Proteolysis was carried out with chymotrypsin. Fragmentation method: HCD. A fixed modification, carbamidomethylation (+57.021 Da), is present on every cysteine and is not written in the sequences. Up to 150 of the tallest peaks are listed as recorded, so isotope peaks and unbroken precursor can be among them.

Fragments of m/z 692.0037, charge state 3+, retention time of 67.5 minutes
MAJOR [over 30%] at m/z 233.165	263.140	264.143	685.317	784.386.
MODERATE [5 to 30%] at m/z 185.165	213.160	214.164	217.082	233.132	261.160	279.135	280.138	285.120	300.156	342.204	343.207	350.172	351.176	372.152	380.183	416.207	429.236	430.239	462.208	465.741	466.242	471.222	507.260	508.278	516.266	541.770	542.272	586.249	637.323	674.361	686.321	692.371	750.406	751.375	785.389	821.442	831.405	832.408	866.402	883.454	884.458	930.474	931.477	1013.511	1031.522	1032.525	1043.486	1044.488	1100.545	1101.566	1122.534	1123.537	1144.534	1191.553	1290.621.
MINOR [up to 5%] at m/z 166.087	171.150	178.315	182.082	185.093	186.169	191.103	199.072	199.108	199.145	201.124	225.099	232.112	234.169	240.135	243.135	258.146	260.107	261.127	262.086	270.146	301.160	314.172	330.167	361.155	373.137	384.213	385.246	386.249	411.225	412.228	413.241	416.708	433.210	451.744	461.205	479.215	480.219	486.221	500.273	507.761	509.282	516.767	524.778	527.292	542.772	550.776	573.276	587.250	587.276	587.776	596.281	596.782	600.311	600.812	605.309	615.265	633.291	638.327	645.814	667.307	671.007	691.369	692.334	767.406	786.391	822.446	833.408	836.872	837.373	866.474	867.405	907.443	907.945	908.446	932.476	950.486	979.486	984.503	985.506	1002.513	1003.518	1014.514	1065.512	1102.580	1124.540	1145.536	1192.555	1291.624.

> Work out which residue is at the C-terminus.
Glutamate (E).

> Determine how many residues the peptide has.
Length: 18 residues.

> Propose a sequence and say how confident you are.
1. M[+15.9949]ISRTPEVTCVVVDVSHE - 99%

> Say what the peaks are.
233.132 is a2 | 261.127 is b2 | 285.120 is y2 | 314.172 is int. VVD | 330.167 is int. EVT | 361.155 is int. VTC | 372.152 is y3 | 413.241 is int. VVVD | 416.207 is b7(2+) | 416.708 is b7(2+) M+1 | 465.741 is b8(2+) | 466.242 is b8(2+) M+1 | 471.222 is y4 | 507.260 is b9-H2O(2+) | 507.761 is b9-H2O(2+) M+1 | 516.266 is b9(2+) | 516.767 is b9(2+) M+1 | 586.249 is y5 | 587.250 is int. PEVTC | 587.276 is b10-H2O(2+) | 587.776 is b10-H2O(2+) M+1 | 596.281 is b10(2+) | 596.782 is b10(2+) M+1 | 605.309 is b5 | 645.814 is b11(2+) | 667.307 is y6-H2O | 685.317 is y6 | 686.321 is int. PEVTCV | 767.406 is b7-CH4SO | 784.386 is y7 | 785.389 is y7 M+1 | 786.391 is y7 M+2 | 831.405 is b7 | 832.408 is b7 M+1 | 833.408 is b7 M+2 | 866.474 is b8-CH4SO | 883.454 is y8 | 884.458 is y8 M+1 | 907.443 is y16(2+) | 907.945 is y16(2+) M+1 | 908.446 is y16(2+) M+2 | 930.474 is b8 | 931.477 is b8 M+1 | 932.476 is b8 M+2 | 1013.511 is b9-H2O | 1014.514 is b9-H2O M+1 | 1031.522 is b9 | 1032.525 is b9 M+1 | 1043.486 is y9 | 1044.488 is y9 M+1 | 1144.534 is y10 | 1145.536 is y10 M+1 | 1191.553 is b10 | 1192.555 is b10 M+1 | 1290.621 is b11 | 1291.624 is b11 M+1

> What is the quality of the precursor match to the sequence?
The calculated m/z is 692.0030, so the error is +1.1 ppm.

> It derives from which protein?
Immunoglobulin gamma-1 heavy chain (P0DOX5), residues 254 to 271; it is shared, with other genes numbering 3.

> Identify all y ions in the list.
y2, y3, y4, y5, y6, y7, y8, y9, y10 and y16.

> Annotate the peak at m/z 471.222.
The ion y4 accounts for m/z 471.222: the last 4 residues (VSHE), charge 1+.